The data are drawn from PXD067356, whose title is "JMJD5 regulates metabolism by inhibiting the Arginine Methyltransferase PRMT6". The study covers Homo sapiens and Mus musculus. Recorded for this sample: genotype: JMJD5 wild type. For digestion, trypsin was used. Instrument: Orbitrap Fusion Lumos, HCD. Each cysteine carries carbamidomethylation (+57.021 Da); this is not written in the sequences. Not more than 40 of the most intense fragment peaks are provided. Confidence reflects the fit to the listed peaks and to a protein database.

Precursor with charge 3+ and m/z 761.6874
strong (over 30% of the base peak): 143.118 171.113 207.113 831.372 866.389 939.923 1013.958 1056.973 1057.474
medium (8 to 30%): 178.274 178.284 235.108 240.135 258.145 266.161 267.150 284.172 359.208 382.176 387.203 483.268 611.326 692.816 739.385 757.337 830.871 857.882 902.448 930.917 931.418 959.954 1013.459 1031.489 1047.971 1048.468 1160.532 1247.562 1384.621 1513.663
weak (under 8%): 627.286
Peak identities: 284.172 is y2+ +HK, 483.268 is y4+ +AQ, 611.326 is y5+ +Q, 739.385 is y6+ +Q, 902.448 is y7+ +Y, 1031.489 is y8+ +E, 1160.532 is y9+ +E, 1247.562 is y10+ +S, 1384.621 is y11+ +H, 692.816 is y11++, 1513.663 is y12+ +E, 757.337 is y12++, 830.871 is y13++ +F, 866.389 is y14++ +A, 939.923 is y15++ +F, 1013.459 is y16++ +F, 1056.973 is y17++ +S, 171.113 is b2+ +GL, 258.145 is b3+ +S, 266.161 is y2-H2O+, 857.882 is y14-NH3++, 930.917 is y15-H2O++, 931.418 is y15-NH3++, 1047.971 is y17-H2O++, 1048.468 is y17-NH3++, 240.135 is b3-H2O+, 387.203 is b4-H2O+, 143.118 is a2+, 207.113 is int. SF-CO, 235.108 is int. SF, 382.176 is int. SFF, 831.372 is y13++ isotope, 1013.958 is y16++ isotope, 1057.474 is y17++ isotope
Sequence: GLSFFAFEHSEEYQQAQHK [99%]
Modified residues: none; Molecular formula: C104H143N27O32; Monoisotopic mass: 2282.0392 Da; Intensity explained: 92%; Bonds covered: 15 of 18; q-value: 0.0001; Protein: Ribosome quality control complex subunit TCF25 (TCF25, Q9BQ70); Residues whose order the peaks leave open: G1-L2, A16-Q17, H18-K19